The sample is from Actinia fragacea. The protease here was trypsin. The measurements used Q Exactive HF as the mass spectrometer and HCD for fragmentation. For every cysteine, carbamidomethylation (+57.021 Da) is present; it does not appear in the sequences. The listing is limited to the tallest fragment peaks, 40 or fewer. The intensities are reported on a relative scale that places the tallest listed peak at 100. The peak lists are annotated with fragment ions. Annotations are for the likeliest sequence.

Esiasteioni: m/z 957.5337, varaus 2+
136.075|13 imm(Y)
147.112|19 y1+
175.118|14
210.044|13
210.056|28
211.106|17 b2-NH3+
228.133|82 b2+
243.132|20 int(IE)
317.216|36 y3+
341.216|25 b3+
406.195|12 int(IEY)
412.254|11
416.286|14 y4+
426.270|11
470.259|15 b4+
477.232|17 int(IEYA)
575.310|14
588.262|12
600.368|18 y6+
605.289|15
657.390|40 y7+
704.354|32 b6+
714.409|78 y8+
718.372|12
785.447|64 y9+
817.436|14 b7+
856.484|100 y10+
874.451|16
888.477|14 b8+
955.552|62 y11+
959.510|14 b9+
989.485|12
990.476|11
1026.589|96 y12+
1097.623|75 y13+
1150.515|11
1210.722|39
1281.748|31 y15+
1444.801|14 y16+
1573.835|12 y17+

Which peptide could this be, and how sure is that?
1) VQIEYALAAVAAGGPSVGIK 99%

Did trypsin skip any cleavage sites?
Zero.

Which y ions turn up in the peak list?
y1, y3, y4, y6, y7, y8, y9, y10, y11, y12, y13, y15, y16 and y17.